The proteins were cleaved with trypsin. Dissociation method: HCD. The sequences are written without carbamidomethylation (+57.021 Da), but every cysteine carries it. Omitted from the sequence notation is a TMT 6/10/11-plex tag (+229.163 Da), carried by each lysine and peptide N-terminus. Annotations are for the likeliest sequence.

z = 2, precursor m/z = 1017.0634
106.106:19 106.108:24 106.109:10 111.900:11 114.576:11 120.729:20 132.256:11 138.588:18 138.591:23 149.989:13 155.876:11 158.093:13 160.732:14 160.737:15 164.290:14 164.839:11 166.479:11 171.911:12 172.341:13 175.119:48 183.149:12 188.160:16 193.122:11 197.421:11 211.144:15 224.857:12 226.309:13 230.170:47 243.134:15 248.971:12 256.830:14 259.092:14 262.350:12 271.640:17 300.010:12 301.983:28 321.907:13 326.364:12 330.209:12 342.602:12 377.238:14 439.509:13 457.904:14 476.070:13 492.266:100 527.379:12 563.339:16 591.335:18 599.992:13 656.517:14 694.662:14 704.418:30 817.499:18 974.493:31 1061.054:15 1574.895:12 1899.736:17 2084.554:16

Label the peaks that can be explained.
175.119 = y1; 974.493 = y8; 377.238 = b1; 492.266 = b2; 591.335 = b3; 704.418 = b4; 817.499 = b5; 158.093 = y1-NH3; 563.339 = a3; 230.170 = intact tag

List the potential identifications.
1) FDVILIEPPLEEYAR: 0.99

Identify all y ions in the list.
y1 and y8.

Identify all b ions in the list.
b1, b2, b3, b4 and b5.